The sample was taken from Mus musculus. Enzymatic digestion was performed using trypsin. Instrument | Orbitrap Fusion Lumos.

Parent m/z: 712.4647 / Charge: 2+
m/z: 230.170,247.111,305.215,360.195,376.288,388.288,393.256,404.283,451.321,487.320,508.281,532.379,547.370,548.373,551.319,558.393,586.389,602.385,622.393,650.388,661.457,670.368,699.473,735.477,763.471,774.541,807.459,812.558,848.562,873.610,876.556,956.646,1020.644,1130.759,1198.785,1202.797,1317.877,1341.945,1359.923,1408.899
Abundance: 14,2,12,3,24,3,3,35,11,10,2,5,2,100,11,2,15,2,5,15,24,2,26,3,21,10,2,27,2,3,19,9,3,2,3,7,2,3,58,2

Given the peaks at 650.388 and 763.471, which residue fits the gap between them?
gap=113.083; residue=leucine or isoleucine (L/I); residue mass=113.084

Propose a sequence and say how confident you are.
(+304.21)-VM(+15.99)VILPK(+304.21)
Match probability: 99%

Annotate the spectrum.
mz,ion
247.111,int(M(+15.99)V)
305.215,whole tag
360.195,int(M(+15.99)VI)
376.288,a1
404.283,b1
451.321,y1
487.320,b2-64
548.373,y2
551.319,b2
586.389,b3-64
622.393,a3
650.388,b3
661.457,y3
699.473,b4-64
735.477,a4
763.471,b4
774.541,y4
812.558,b5-64
848.562,a5
873.610,y5
876.556,b5
956.646,y6-64
1020.644,y6